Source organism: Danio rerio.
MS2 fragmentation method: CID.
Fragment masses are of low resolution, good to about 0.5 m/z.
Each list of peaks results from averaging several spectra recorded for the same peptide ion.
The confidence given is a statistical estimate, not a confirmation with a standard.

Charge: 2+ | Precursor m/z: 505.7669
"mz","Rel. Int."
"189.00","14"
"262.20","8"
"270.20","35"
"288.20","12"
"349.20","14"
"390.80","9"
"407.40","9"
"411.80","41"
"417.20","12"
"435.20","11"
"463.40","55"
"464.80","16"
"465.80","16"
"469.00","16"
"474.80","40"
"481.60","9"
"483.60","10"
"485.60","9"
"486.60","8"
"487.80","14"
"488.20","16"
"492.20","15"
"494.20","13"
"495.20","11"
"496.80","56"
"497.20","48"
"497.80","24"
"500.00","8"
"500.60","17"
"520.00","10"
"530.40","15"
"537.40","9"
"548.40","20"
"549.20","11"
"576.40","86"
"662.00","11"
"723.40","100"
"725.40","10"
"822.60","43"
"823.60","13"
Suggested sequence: TSVFINSSR
Confidence in the match: very high, 99%
Modified residues: none
Calculated monoisotopic mass: 1009.5193 Da
Intensity explained: 60%
Cleavages seen: 6 of 8
Order taken from the database: T1-S2, S8-R9
Fragment ions:
- 189.00: b2+
- 262.20: y2+
- 270.20: b3-H2O+
- 288.20: b3+
- 349.20: y3+
- 411.80: y7++
- 417.20: b4-H2O+
- 435.20: b4+
- 463.40: y4+
- 496.80: precursor-H2O++
- 530.40: b5-H2O+
- 548.40: b5+
- 576.40: y5+
- 723.40: y6+
- 822.60: y7+
- 823.60: y7+ iso1